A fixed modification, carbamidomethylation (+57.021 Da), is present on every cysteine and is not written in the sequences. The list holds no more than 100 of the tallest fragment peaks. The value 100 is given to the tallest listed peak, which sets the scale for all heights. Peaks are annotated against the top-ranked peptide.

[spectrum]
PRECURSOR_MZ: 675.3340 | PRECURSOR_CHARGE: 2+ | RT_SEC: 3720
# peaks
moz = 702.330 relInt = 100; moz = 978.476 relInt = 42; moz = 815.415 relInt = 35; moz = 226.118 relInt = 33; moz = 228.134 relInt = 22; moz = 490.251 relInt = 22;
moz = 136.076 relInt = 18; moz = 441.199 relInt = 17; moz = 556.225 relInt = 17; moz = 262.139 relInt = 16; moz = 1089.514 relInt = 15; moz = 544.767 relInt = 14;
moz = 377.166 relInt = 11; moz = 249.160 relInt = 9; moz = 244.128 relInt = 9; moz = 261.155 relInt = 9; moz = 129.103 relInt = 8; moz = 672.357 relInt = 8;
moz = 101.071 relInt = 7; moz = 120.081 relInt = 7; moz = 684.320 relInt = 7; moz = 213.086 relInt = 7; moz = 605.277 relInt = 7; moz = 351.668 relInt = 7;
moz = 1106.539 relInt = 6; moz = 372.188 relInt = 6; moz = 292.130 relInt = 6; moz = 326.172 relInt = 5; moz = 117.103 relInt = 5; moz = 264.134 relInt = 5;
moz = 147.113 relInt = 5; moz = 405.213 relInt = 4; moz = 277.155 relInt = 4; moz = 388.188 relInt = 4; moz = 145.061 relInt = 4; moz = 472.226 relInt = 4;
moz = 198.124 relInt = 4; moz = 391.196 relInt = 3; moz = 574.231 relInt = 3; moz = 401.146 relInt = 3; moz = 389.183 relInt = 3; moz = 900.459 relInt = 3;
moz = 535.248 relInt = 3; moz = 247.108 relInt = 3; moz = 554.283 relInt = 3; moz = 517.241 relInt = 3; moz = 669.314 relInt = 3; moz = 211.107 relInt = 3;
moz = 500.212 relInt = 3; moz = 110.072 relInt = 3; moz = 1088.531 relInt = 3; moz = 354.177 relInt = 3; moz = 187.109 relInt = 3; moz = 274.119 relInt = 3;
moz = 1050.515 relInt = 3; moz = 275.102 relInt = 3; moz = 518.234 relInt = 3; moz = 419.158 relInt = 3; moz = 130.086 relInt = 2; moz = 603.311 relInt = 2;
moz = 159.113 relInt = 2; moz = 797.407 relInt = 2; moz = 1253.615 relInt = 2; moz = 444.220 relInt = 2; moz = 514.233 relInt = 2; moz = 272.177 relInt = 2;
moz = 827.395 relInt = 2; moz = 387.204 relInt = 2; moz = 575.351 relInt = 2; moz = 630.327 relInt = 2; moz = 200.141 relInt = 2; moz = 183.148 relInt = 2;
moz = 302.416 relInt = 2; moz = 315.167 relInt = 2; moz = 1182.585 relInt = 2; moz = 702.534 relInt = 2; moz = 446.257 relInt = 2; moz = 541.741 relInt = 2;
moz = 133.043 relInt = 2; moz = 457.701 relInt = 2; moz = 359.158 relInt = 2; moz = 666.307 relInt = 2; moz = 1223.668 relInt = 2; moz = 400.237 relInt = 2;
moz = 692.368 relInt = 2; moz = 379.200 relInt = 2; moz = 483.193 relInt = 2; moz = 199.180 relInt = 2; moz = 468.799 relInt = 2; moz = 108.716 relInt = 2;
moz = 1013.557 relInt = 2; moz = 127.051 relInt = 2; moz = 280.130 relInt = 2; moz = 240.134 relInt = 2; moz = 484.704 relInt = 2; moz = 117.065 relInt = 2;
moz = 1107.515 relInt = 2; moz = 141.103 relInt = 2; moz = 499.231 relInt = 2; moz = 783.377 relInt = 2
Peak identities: Imm-Q at 101.071; a2 at 117.065; b2-H2O at 127.051; y1-H2O at 129.103; y1-NH3 at 130.086; Imm-Y at 136.076; b2 at 145.061; y1 at 147.113; int SV-CO at 159.113; int SV at 187.109; int PD at 213.086; b3-H2O at 226.118; int VQ at 228.134; b3 at 244.128; int YL-CO at 249.160; y2 at 262.139; int QY-CO at 264.134; int YL at 277.155; int QY at 292.130; int SVQ at 315.167; int LPD at 326.172; y6²⁺ at 351.668; b4-H2O at 354.177; y3-H2O at 359.158; b4 at 372.188; y3 at 377.166; int VQY at 391.196; int QYL at 405.213; int PDLD at 441.199; y4 at 490.251; b5-H2O at 517.241; b5 at 535.248; y9-H2O²⁺ at 544.767; int PDLDD at 556.225; y10²⁺ at 603.311; y5 at 605.277; b6-H2O at 630.327; y6-H2O at 684.320; y6 at 702.330; y7-H2O at 797.407; y7 at 815.415; y8 at 978.476; b10 at 1088.531; y9-NH3 at 1089.514; y9 at 1106.539
Top candidate: GSVQYLPDLDDK - 99%
Modified residues: none
Precursor mass error: +1.8 ppm
Share of listed intensity explained: 77%
Bonds covered: 10 of 11
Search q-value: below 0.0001
From protein: Fetuin-B (FETUB, Q9UGM5)
Residues: 302-313
Taxon: Homo sapiens
Precursor neutral mass: 1348.653 Da
Order taken from the database: G1-S2

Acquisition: organism=Homo sapiens. Sample details: material: synovial fluid; clinical group: knee osteoarthritis. Peptides were generated by digestion with trypsin. MS2 spectra: HCD, acquired on Q Exactive HF-X.